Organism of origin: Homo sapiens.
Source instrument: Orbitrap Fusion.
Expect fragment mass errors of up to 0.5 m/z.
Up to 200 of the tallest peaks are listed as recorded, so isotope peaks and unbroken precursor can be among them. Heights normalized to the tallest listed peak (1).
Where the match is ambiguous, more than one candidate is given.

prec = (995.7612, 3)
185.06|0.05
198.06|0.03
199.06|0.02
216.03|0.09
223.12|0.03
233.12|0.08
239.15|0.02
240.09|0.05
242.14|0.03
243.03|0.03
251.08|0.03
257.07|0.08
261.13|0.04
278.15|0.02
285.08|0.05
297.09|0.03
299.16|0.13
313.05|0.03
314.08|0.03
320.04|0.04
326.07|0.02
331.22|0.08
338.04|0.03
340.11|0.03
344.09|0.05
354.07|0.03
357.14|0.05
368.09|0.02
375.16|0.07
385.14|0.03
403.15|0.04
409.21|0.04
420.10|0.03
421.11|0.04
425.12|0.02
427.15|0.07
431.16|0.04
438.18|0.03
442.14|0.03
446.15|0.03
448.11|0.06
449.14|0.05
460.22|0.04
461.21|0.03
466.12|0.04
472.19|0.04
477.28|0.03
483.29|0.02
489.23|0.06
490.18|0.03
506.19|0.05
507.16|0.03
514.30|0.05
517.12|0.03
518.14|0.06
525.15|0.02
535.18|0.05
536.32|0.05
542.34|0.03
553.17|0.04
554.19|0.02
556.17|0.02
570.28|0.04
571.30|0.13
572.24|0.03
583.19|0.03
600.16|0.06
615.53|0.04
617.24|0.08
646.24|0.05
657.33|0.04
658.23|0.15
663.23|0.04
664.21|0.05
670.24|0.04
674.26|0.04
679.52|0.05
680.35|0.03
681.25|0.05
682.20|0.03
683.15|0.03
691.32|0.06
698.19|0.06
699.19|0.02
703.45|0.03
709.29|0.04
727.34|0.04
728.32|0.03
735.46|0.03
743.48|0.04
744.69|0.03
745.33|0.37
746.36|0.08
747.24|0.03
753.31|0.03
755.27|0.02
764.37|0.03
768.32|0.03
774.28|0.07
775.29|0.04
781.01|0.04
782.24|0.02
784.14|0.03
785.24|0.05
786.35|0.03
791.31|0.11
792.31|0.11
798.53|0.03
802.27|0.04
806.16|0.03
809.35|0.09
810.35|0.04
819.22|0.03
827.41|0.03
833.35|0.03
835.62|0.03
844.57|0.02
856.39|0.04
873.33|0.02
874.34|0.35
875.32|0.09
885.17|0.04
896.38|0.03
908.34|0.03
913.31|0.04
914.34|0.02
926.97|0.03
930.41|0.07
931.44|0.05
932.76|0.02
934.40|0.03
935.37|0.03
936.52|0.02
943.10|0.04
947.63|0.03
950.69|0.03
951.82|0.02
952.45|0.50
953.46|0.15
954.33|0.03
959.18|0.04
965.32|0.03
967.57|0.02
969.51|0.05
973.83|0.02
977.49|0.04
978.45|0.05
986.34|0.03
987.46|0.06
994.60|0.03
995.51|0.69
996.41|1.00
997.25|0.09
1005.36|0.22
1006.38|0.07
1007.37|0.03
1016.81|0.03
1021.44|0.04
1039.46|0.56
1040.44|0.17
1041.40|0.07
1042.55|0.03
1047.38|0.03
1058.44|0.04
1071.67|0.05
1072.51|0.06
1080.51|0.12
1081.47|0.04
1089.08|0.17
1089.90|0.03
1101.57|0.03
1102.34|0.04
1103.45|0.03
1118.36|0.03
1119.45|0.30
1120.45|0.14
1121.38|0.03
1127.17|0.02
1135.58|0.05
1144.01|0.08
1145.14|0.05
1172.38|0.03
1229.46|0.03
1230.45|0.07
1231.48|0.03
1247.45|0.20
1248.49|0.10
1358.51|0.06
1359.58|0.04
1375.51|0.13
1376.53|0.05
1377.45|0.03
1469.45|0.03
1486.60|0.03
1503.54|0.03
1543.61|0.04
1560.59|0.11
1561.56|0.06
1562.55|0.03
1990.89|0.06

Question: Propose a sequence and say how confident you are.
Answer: QSSYSQQPYNNQGQQQNMESSGSQGGR[+10.0083] (near certain, 99%)

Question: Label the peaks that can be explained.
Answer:
y8	745.33
y9	874.34
y11	1119.45
y10	1005.36
y12	1247.45
y20(2+)	1089.08
y7	658.23
y11 iso1	1120.45
y6	571.30
y3	299.16
y13	1375.51
b7-H2O	791.31
y15	1560.59
y12 iso1	1248.49
b2	216.03
y9 iso1	875.32
b7	809.35
y8 iso1	746.36
y21-H2O(2+)	1144.01
y12-NH3	1230.45
y10 iso1	1006.38
y4	427.15
b4-H2O	448.11
y10-H2O	987.46
y15 iso1	1561.56
y13-NH3	1358.51
y5	514.30
b6	681.25
b3-H2O	285.08
y1	185.06
b6-NH3	664.21
y13-NH3 iso1	1359.58
b6-H2O	663.23
b4	466.12
b5	553.17
b7 iso1	810.35
y11-NH3	1102.34
y4-H2O	409.21
y12-H2O	1229.46
b2-H2O	198.06
y6 iso1	572.24
y14	1503.54
y11-NH3 iso1	1103.45
y12-NH3 iso1	1231.48
y2	242.14
b6 iso1	682.20

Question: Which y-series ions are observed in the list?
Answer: y1, y2, y3, y4, y5, y6, y7, y8, y9, y10, y11, y12, y13, y14, y15 and y20.

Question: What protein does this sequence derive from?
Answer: TATA-binding protein-associated factor 2N (TAF15, Q92804), residues 75 to 101.